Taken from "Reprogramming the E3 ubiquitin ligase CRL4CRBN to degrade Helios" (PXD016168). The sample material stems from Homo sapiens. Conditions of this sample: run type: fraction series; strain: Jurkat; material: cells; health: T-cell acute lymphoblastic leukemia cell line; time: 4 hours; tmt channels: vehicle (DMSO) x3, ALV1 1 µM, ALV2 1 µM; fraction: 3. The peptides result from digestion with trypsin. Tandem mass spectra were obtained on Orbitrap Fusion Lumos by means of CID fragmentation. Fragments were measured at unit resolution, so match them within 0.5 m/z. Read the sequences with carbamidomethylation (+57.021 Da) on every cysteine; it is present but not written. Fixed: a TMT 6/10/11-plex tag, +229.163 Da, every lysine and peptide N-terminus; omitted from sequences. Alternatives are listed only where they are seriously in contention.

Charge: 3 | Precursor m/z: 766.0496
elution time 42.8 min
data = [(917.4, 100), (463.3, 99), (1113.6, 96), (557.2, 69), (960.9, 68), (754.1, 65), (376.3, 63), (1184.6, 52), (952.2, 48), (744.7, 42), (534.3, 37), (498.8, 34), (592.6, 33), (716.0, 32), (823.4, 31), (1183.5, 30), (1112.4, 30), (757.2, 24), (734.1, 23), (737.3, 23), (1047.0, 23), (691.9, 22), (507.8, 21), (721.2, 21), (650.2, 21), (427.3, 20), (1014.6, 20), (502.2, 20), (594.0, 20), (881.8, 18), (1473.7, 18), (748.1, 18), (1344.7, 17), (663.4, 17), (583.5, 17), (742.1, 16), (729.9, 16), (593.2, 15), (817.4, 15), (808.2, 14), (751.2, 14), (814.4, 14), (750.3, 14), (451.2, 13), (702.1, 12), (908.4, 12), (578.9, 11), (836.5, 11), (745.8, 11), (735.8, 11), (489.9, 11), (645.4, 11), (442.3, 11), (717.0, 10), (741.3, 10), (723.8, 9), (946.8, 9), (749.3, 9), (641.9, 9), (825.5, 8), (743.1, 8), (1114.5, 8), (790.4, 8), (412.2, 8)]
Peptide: QGSPSQSLVACECEASK
Confidence in the match: almost certain, 99%
Chemical formula: C88[13C]8H160N24[15N]2O34S2; Theoretical neutral mass: 2295.1241 Da; Bonds covered: 11 of 16; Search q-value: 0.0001; Taxon: Homo sapiens; Precursor neutral mass: 2295.127 Da; Residues whose order the peaks leave open: Q1-S3, P4-Q6, S7-L8
Peak identities:
| m/z | ion |
|---|---|
| 917.4 | b15^2+ |
| 463.3 | y2 |
| 1113.6 | b9 |
| 557.2 | b9^2+ |
| 960.9 | b16^2+ |
| 376.3 | y1 |
| 1184.6 | b10 |
| 952.2 | b16-H2O^2+ |
| 534.3 | y3 |
| 498.8 | b8-H2O^2+ |
| 592.6 | y8^2+ |
| 823.4 | y5 |
| 1183.5 | y8 |
| 1112.4 | y7 |
| 737.3 | b12^2+ |
| 507.8 | b8^2+ |
| 1014.6 | b8 |
| 502.2 | b3 |
| 881.8 | b14^2+ |
| 1473.7 | b12 |
| 1344.7 | b11 |
| 663.4 | y4 |
| 742.1 | y11^2+ |
| 817.4 | b13^2+ |
| 814.4 | b6 |
| 908.4 | b15-H2O^2+ |
| 645.4 | y4-H2O |
| 641.9 | y9^2+ |
| 1114.5 | b9 iso1 |
| 412.2 | y5^2+ |